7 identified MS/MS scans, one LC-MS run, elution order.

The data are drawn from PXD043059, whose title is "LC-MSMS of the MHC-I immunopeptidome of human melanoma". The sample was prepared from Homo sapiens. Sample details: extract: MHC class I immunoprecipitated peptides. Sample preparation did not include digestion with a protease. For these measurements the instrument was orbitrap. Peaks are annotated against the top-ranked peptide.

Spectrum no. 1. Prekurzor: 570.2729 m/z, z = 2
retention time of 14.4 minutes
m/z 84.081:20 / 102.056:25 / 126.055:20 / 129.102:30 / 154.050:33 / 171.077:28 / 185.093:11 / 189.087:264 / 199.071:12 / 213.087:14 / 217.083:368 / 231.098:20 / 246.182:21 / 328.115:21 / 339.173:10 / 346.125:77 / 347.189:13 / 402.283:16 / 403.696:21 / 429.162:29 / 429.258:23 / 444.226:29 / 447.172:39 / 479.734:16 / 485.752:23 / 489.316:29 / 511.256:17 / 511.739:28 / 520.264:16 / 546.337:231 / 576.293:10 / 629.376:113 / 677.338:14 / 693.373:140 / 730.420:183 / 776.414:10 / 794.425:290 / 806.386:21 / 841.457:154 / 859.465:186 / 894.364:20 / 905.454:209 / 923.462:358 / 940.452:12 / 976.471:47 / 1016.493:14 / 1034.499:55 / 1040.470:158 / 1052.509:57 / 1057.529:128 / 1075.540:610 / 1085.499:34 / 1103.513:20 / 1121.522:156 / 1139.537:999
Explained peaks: imm(K-NH3) at 84.081 | imm(E) at 102.056 | a2+ at 189.087 | b2-H2O+ at 199.071 | internal ET-H2O at 213.087 | b2+ at 217.083 | internal ET at 231.098 | y2+ at 246.182 | b3-H2O+ at 328.115 | b3+ at 346.125 | y6++ at 347.189 | y3+ at 402.283 | b4-H2O+ at 429.162 | internal GSRK at 429.258 | b4+ at 447.172 | y4+ at 489.316 | b9++ at 511.739 | y5+ at 546.337 | y6-CH4SO+ at 629.376 | y6+ at 693.373 | y7-CH4SO+ at 730.420 | y7-H2O+ at 776.414 | y7+ at 794.425 | y8-CH4SO+ at 859.465 | b8+ at 894.364 | y8-H2O+ at 905.454 | y8+ at 923.462 | y9-H2O+ at 1034.499 | y9+ at 1052.509 | p+ at 1139.537
Best candidate: SEETM(ox)GSRKV
How sure: confident
Formula: C44H78N14O19S | Calculated mass: 1138.5288 Da | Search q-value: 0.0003 | Organism: Homo sapiens | Observed mass: 1138.531 Da

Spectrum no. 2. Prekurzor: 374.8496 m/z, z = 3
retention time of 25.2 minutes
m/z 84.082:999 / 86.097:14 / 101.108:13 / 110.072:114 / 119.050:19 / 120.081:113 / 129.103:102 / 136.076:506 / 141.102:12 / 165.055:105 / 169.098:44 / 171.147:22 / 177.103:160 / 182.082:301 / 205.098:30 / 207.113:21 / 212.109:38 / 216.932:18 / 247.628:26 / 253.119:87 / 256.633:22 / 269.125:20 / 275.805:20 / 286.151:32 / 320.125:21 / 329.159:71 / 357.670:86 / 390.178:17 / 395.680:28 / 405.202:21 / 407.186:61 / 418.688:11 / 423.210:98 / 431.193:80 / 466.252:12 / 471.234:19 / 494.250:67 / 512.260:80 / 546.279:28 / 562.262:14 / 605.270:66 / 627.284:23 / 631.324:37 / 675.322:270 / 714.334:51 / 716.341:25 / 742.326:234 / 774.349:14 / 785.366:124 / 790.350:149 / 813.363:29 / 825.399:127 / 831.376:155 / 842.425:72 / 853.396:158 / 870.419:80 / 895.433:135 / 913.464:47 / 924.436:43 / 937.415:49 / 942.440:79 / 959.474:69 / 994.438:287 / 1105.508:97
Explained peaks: imm(K-NH3) at 84.082 | a1+ at 101.108 | imm(H) at 110.072 | imm(F) at 120.081 | imm(Y) at 136.076 | b2-NH3+ at 169.098 | internal GF-CO at 177.103 | y1+ at 182.082 | internal GF at 205.098 | y2+ at 253.119 | internal ER at 286.151 | internal GFD at 320.125 | y5-H2O++ at 329.159 | y3+ at 390.178 | y6++ at 395.680 | internal ERH-H2O at 405.202 | internal ERH at 423.210 | b4-NH3+ at 431.193 | b8++ at 471.234 | internal ERHA at 494.250 | y4+ at 546.279 | y5+ at 675.322 | b6-NH3+ at 716.341 | y6+ at 790.350 | a7+ at 842.425 | b7-NH3+ at 853.396 | b7+ at 870.419 | b8-NH3+ at 924.436 | y7+ at 937.415 | y8+ at 994.438
Best candidate: KGFDERHAY
How sure: confident
Formula: C50H71N15O15 | Calculated mass: 1121.5254 Da | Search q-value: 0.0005 | Observed mass: 1121.527 Da

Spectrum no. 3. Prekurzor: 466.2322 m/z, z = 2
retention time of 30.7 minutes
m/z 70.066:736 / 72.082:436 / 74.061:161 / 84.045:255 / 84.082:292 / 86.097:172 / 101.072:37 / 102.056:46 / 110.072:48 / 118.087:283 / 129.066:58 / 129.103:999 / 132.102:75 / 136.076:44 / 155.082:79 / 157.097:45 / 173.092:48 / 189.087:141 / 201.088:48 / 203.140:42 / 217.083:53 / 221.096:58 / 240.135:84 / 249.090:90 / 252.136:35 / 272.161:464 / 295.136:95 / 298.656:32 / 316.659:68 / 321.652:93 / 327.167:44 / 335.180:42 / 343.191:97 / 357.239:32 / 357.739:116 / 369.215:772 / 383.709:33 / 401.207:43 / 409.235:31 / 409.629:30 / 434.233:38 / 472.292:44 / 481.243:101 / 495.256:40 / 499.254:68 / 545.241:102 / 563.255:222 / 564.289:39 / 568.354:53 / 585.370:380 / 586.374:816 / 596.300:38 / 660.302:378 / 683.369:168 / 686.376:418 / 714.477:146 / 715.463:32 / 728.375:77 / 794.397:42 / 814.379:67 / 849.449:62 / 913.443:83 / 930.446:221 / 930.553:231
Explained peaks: imm(P) at 70.066 | imm(V) at 72.082 | imm(T) at 74.061 | imm(K-NH3) at 84.082 | y1+ at 118.087 | y2-H2O+ at 157.097 | a2+ at 221.096 | b2+ at 249.090 | internal PPG at 252.136 | y3+ at 272.161 | b6-H2O++ at 321.652 | y4+ at 369.215 | y8-H2O++ at 383.709 | p-CH4SO++ at 434.233 | b5-CH4SO+ at 499.254 | b5-H2O+ at 545.241 | b5+ at 563.255 | y6+ at 568.354 | b6+ at 660.302 | y7+ at 683.369 | b8+ at 814.379
Best candidate: M(ox)TDKAPPGV
How sure: confident
Formula: C39H66N10O14S | Calculated mass: 930.4481 Da | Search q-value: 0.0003 | Organism: Homo sapiens | Observed mass: 930.450 Da

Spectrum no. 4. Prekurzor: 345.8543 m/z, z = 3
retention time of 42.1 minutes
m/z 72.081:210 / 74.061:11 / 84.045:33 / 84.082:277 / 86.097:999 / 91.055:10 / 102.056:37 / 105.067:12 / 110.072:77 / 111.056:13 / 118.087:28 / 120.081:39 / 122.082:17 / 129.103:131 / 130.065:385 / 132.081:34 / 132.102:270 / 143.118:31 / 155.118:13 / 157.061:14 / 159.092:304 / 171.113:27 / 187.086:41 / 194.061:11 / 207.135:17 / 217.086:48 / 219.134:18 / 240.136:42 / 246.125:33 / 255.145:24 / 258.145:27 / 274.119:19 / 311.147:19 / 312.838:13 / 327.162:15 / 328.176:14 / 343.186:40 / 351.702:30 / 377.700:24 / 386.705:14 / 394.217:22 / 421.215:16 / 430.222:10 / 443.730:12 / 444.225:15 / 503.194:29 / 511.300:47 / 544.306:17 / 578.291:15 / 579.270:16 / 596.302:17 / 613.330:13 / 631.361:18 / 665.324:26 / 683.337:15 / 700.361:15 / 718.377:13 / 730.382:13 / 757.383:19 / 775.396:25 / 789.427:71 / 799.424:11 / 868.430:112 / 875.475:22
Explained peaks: imm(E-H2O) at 84.045 | imm(K-NH3) at 84.082 | imm(L/I) at 86.097 | imm(E) at 102.056 | y1+ at 132.102 | imm(W) at 159.092 | y2+ at 219.134 | b2-H2O+ at 240.136 | internal SW-CO at 246.125 | b2+ at 258.145 | internal SW at 274.119 | b8-H2O++ at 443.730 | b8-NH3++ at 444.225 | b5+ at 544.306 | y5+ at 579.270 | b6+ at 730.382 | b7-H2O+ at 799.424
Best candidate: KEKASWSSL
How sure: confident
Formula: C46H74N12O15 | Calculated mass: 1034.5397 Da | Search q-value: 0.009 | Organism: Homo sapiens | Observed mass: 1034.541 Da

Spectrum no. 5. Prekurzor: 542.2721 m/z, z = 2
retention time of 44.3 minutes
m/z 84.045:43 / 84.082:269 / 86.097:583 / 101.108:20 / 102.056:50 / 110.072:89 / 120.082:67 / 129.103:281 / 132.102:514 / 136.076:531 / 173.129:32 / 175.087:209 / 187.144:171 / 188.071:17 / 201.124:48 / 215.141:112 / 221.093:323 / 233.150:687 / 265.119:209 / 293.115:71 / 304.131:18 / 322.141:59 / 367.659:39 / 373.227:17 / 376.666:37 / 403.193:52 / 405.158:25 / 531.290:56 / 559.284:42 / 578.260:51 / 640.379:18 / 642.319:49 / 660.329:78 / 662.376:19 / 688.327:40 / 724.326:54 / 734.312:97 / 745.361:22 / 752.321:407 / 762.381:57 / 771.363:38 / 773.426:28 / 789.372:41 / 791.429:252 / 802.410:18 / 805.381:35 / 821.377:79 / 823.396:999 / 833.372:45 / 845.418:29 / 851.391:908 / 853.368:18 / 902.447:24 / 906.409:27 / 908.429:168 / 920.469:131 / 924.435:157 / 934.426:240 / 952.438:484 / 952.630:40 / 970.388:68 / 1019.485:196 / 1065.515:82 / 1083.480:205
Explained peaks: imm(E-H2O) at 84.045 | imm(L/I) at 86.097 | imm(E) at 102.056 | y1+ at 132.102 | imm(Y) at 136.076 | internal VT-CO at 173.129 | internal VT at 201.124 | y2-H2O+ at 215.141 | y2+ at 233.150 | a2+ at 265.119 | b2+ at 293.115 | b6-H2O++ at 367.659 | b6++ at 376.666 | b4+ at 578.260 | y6+ at 662.376 | a6+ at 724.326 | b6-H2O+ at 734.312 | b6+ at 752.321 | y7-H2O+ at 773.426 | y7+ at 791.429 | a7+ at 823.396 | b7-H2O+ at 833.372 | b7+ at 851.391 | y8+ at 920.469 | b8-H2O+ at 934.426 | b8+ at 952.438
Best candidate: YEERSSVTI
How sure: confident
Formula: C46H74N12O18 | Calculated mass: 1082.5244 Da | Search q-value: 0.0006 | Organism: Homo sapiens | Observed mass: 1082.530 Da

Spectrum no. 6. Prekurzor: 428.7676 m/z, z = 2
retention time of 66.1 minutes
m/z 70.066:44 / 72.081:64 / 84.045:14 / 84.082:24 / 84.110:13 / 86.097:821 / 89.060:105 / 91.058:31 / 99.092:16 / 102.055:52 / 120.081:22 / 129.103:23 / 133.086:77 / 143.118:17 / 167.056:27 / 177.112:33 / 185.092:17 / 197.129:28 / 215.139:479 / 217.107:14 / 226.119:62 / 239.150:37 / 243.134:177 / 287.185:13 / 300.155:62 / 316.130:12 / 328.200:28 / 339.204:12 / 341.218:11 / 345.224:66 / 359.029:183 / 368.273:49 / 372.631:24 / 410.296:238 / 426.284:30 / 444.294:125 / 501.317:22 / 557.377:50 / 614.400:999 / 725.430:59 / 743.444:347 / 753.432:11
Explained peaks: imm(V) at 72.081 | imm(E-H2O) at 84.045 | imm(L/I) at 86.097 | imm(E) at 102.055 | a2+ at 215.139 | b2+ at 243.134 | b3+ at 300.155 | y3-NH3+ at 328.200 | y3+ at 345.224 | y4-H2O+ at 426.284 | y4+ at 444.294 | y5+ at 557.377 | y6+ at 614.400 | b7+ at 725.430 | y7+ at 743.444
Best candidate: LEGLVRGL
How sure: confident
Formula: C38H69N11O11 | Calculated mass: 855.5178 Da | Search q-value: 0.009 | Observed mass: 855.521 Da

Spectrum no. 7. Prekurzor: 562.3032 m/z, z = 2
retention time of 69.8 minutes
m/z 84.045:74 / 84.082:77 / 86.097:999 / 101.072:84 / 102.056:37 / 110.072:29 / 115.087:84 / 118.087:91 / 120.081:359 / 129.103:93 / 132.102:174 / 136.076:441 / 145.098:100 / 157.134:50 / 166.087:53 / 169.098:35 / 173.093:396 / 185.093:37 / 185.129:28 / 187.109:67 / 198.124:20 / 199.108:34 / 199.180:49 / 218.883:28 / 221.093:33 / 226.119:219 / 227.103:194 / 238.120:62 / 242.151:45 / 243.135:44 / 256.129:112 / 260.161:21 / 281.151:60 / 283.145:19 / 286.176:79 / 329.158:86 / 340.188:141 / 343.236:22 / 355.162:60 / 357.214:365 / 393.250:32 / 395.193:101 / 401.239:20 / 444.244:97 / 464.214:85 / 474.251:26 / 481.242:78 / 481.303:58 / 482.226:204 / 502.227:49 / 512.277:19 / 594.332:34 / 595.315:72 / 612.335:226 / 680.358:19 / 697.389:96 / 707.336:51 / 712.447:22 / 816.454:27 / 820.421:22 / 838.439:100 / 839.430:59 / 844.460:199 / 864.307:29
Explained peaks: imm(E-H2O) at 84.045 | imm(L/I) at 86.097 | imm(Q) at 101.072 | imm(E) at 102.056 | y1+ at 132.102 | a2+ at 145.098 | internal AI-CO at 157.134 | internal PA at 169.098 | b2+ at 173.093 | internal SP at 185.093 | internal AI at 185.129 | internal PQ-CO at 198.124 | internal PE-CO at 199.108 | internal PQ at 226.119 | internal PE at 227.103 | internal PAS-H2O at 238.120 | y2-H2O+ at 242.151 | y2-NH3+ at 243.135 | internal PAS at 256.129 | y2+ at 260.161 | b3+ at 286.176 | y3-NH3+ at 340.188 | y3+ at 357.214 | internal PEPA at 395.193 | y4+ at 444.244 | internal PASPQ at 481.242 | internal PEPAS at 482.226 | b5+ at 512.277 | y6-H2O+ at 594.332 | y6-NH3+ at 595.315 | y6+ at 612.335 | b7+ at 680.358 | y8-H2O+ at 820.421 | y8+ at 838.439
Best candidate: TAIPEPASPQL
How sure: confident
Formula: C50H82N12O17 | Calculated mass: 1122.5921 Da | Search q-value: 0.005 | Organism: Homo sapiens | Observed mass: 1122.592 Da